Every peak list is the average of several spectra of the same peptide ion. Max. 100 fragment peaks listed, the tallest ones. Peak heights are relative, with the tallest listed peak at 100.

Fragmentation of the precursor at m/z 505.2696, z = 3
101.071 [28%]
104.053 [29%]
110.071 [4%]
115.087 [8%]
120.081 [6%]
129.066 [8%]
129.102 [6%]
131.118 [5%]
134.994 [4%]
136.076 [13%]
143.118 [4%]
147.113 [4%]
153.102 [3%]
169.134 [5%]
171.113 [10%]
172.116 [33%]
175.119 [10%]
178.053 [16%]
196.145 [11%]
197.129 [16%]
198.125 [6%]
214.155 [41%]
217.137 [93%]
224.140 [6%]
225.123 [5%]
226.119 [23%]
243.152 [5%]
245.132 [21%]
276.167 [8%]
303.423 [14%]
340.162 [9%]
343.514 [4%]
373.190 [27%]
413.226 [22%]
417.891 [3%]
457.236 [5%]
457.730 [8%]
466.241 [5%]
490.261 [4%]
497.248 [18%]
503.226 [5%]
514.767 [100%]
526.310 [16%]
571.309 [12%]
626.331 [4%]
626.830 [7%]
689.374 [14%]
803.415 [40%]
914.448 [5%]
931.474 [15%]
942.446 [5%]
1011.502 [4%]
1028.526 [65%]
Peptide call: MLQIPQNYIHTR
Confidence: firm, 99%
Calculated mass: 1512.7871 Da
Protein: Uncharacterized protein YeaR (yeaR, P64488)
Position in protein: 1-12
Fragment assignments:
ion	m/z
y1 +R	175.119
y2 +T	276.167
y3 +H	413.226
y4 +I	526.310
y5 +Y	689.374
y6 +N	803.415
y7 +Q	931.474
y7++	466.241
y8 +P	1028.526
y8++	514.767
y9++ +I	571.309
b2 +ML	245.132
b3 +Q	373.190
y7-NH3	914.448
y7-H2O++	457.236
y7-NH3++	457.730
y8-NH3	1011.502
y10-H2O++	626.331
y10-NH3++	626.830
a2	217.137
int PQ-CO	198.125
int PQ	226.119
int PQN	340.162
int PQNY	503.226
Q immonium	101.071
M immonium	104.053
H immonium	110.071
Y immonium	136.076

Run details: Biological source: Escherichia coli. Fragmentation mode: HCD.